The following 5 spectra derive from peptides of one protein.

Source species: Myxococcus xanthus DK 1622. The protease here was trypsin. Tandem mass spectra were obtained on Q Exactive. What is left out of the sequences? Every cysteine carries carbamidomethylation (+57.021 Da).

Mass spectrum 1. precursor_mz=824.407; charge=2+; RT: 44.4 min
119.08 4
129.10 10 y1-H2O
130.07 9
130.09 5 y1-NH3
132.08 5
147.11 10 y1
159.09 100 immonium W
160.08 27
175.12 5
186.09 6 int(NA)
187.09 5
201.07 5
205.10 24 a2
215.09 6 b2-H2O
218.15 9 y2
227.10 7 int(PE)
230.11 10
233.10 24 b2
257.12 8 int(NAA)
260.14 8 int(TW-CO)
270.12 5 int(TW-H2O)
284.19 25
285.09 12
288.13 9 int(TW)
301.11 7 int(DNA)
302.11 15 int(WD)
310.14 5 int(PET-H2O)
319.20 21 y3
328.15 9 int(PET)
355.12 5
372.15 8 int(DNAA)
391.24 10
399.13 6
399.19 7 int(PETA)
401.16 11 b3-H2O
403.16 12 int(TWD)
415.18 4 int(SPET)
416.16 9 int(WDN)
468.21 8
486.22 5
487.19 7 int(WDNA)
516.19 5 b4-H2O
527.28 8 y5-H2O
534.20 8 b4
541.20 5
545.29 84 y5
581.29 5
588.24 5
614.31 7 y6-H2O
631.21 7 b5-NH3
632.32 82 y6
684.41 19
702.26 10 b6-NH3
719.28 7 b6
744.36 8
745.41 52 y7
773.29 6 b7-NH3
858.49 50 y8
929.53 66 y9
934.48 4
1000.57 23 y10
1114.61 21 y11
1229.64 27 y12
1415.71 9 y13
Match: MTWDNAALLSPETAK [0.99]

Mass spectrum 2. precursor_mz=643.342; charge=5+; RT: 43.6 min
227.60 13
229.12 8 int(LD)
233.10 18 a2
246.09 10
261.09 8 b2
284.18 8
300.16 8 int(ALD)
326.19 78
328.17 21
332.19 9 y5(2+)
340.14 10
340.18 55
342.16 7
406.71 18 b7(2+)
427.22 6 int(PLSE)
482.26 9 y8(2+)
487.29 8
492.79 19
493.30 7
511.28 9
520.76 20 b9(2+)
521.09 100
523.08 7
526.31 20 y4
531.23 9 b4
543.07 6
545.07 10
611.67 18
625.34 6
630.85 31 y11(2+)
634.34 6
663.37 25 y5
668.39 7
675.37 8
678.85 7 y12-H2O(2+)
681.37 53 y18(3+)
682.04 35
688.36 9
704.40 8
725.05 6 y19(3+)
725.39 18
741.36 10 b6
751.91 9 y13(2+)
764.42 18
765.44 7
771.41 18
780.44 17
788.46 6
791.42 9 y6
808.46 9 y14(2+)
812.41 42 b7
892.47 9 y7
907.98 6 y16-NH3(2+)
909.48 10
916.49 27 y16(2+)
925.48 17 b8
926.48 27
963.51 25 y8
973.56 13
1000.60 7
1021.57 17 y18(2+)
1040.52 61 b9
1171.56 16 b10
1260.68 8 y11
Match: MENRPLALDMPLSELKNPSIATQHTLHR [0.99]

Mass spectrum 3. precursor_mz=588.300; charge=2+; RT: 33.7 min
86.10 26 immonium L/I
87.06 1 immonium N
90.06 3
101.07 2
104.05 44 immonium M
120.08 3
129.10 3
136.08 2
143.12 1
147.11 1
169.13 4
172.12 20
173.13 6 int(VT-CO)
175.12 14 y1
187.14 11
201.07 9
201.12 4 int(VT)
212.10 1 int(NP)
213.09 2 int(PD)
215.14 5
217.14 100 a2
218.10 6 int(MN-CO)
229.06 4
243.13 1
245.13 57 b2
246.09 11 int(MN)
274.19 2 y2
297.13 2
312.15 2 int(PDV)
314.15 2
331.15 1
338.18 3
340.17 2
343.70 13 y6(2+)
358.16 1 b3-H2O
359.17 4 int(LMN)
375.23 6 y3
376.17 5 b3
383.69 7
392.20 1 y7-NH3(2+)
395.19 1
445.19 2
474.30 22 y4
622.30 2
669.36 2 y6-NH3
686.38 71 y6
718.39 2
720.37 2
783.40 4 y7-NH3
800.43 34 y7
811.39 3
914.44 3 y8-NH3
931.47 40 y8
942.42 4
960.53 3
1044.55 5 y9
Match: MLMNPDVTVR [0.99]

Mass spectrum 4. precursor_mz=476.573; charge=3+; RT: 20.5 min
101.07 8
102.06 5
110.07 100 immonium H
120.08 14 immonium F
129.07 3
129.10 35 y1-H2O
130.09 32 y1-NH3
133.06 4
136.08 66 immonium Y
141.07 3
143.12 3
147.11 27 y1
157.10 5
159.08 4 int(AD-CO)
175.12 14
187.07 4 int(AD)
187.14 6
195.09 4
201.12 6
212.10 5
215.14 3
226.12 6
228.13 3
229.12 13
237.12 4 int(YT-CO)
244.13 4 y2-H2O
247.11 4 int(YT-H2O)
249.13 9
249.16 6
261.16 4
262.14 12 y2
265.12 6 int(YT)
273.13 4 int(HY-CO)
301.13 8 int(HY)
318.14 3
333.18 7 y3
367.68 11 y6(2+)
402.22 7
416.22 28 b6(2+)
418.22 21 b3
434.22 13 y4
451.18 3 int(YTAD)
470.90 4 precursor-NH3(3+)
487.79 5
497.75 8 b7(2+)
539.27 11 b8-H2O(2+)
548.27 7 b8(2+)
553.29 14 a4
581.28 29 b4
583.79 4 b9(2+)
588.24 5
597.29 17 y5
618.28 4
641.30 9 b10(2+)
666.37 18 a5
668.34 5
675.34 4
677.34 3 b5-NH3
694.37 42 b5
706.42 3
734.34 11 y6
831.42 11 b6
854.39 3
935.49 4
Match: RFNYLHYTADK [0.99]

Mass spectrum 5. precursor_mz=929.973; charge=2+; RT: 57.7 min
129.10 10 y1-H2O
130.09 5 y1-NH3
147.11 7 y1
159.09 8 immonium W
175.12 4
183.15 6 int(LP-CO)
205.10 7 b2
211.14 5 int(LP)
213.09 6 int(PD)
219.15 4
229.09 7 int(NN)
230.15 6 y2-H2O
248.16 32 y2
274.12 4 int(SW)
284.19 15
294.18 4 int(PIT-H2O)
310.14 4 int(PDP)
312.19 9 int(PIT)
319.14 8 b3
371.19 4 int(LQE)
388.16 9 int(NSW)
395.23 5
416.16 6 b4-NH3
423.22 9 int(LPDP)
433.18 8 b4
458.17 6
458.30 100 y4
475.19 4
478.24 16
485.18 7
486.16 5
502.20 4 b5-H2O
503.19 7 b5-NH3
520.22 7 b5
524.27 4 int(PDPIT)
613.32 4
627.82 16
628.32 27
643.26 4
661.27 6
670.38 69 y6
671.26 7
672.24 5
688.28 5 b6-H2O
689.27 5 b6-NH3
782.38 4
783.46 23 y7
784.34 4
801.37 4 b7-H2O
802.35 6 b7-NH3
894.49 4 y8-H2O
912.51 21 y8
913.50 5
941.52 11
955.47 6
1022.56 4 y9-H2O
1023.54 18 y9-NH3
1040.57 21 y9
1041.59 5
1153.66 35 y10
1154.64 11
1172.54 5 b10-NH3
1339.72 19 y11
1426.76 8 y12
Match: FGNNSWLQELPDPITK [0.99]

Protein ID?
Molybdopterin oxidoreductase, iron-sulfur binding subunit (MXAN_6079, Q1CZF9).

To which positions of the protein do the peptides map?
FGNNSWLQELPDPITK (641-656), MTWDNAALLSPETAK (657-671), MENRPLALDMPLSELKNPSIATQHTLHR (763-790), RFNYLHYTADK (932-942), MLMNPDVTVR (948-957).

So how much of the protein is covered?
In residues: 80 of 1064, or 8%.